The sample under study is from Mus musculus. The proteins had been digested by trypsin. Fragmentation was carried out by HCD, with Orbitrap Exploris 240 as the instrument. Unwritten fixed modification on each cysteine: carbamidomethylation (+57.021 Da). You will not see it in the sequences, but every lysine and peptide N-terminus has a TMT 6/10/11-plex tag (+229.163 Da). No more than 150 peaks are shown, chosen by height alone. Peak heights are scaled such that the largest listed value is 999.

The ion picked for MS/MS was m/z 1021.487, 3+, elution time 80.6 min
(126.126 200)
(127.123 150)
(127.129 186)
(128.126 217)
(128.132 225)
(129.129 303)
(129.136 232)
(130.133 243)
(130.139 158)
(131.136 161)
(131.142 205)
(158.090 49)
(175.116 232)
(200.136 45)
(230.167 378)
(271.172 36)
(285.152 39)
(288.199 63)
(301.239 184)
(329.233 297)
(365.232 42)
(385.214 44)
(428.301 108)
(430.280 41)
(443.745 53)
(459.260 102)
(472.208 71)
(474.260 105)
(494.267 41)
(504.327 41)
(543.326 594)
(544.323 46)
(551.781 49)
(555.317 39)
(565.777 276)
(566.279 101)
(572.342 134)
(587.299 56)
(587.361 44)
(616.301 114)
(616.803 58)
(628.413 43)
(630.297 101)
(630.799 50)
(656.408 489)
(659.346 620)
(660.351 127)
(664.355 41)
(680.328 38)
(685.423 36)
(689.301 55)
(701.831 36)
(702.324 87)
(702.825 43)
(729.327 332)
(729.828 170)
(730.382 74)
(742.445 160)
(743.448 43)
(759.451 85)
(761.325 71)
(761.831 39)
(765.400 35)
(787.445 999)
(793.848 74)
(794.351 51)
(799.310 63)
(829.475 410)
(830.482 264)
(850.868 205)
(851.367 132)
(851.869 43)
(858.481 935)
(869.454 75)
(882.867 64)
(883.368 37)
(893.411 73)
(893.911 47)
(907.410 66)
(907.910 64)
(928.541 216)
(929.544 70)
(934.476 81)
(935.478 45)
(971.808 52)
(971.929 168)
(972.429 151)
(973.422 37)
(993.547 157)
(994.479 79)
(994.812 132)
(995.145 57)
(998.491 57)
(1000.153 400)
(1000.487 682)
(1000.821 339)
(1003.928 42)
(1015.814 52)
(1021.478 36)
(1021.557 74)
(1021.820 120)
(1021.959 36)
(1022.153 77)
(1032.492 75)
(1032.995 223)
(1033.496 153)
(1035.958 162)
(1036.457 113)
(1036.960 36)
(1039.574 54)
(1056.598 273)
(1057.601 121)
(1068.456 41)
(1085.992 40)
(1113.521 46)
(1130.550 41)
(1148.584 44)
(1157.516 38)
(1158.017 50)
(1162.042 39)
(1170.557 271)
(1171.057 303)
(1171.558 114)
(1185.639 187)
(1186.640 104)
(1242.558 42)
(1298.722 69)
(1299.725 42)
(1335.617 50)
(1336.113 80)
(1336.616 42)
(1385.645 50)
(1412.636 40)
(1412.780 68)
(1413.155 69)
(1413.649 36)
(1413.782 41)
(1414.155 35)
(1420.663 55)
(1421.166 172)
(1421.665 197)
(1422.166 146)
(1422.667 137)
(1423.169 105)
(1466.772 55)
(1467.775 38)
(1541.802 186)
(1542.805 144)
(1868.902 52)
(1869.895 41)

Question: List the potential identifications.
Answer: VTNDAREN(deam)EM(ox)DENLEQVSGIIGNLR (secure, 98%)

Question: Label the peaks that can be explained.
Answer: tag reporter at 126.13, tag reporter at 127.12, tag reporter at 127.13, tag reporter at 128.13, tag reporter at 128.13, tag reporter at 129.13, tag reporter at 129.14, tag reporter at 130.13, tag reporter at 130.14, tag reporter at 131.14, tag reporter at 131.14, y1-NH3 at 158.09, y1 at 175.12, cleaved tag at 230.17, y2-NH3 at 271.17, int IGN at 285.15, y2 at 288.20, a1 at 301.24, b1 at 329.23, y3-NH3 at 385.21, b2 at 430.28, b6++ at 443.75, y4 at 459.26, int DARE at 472.21, y5-NH3 at 555.32, b8++ at 565.78, b8++ iso1 at 566.28, y5 at 572.34, b9++ at 630.30, b9++ iso1 at 630.80, b4 at 659.35, b4 iso1 at 660.35, y6 at 685.42, b5 at 730.38, y7 at 742.45, y7 iso1 at 743.45, b11++ at 761.33, b11++ iso1 at 761.83, y8 at 829.48, y8 iso1 at 830.48, b6-NH3 at 869.45, b13++ at 882.87, b13++ iso1 at 883.37, y9 at 928.54, y9 iso1 at 929.54, b7-NH3 at 998.49, parent-CH4SO+++ at 1000.15, parent-CH4SO+++ iso1 at 1000.49, parent-CH4SO+++ iso2 at 1000.82, b15++ at 1003.93, parent-NH3+++ at 1015.81, parent+++ at 1021.48, parent+++ iso1 at 1021.82, parent+++ iso2 at 1022.15, y10-NH3 at 1039.57, y10 at 1056.60, y10 iso1 at 1057.60, b8-NH3 at 1113.52, b8 at 1130.55, y11 at 1185.64, y11 iso1 at 1186.64, b9-NH3 at 1242.56, y12 at 1298.72, y12 iso1 at 1299.73, y14 at 1541.80, y14 iso1 at 1542.81, y17-CH4SO at 1868.90, y17-CH4SO iso1 at 1869.90

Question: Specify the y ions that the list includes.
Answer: y1, y2, y4, y5, y6, y7, y8, y9, y10, y11, y12 and y14.

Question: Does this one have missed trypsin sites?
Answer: Missed cleavages: 1; C-terminal to R6.

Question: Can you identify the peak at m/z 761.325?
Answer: The annotation at m/z 761.325 is b11++, which stands for the first 11 residues (VTNDARENEMD), charge 2+.

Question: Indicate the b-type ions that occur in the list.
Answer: b1, b2, b4, b5, b6, b8, b9, b11, b13 and b15.